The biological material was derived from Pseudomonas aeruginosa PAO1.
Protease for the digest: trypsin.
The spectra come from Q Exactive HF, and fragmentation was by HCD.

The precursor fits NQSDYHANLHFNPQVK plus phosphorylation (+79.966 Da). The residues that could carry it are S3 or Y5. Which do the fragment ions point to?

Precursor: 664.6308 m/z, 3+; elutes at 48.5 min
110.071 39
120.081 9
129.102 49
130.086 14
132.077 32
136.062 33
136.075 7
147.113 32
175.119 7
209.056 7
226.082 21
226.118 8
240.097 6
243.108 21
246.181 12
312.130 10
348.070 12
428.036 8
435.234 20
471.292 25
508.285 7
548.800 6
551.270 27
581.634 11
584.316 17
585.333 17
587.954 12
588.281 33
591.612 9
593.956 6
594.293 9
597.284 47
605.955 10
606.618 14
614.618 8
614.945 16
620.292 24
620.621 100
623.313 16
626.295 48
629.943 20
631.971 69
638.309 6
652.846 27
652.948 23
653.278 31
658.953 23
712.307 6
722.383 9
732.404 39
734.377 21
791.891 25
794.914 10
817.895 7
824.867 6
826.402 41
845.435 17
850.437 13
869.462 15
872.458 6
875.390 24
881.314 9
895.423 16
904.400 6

The peptide is NQS(ph)DYHANLHFNPQVK, with the modification on S3. It is S3, and not Y5, that fits y12 2+ at 734.377 and y13 2+ at 791.891.

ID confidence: 0.99
Assignments:
110.071	imm(H)
120.081	imm(F)
129.102	y1-H2O
130.086	y1-NH3
136.075	imm(Y)
147.113	y1
226.082	b2-NH3
226.118	PQ internal
243.108	b2
246.181	y2
312.130	b3-H3PO4
435.234	y7 2+
471.292	y4
548.800	y9 2+
584.316	y10 2+
585.333	y5
631.971	precursor-H3PO4 3+
652.846	y11 2+
658.953	precursor-NH3 3+
712.307	b12-H3PO4 2+
732.404	y6
734.377	y12 2+
791.891	y13 2+
824.867	b14-H3PO4 2+
826.402	y14-H3PO4 2+
869.462	y7
875.390	y14 2+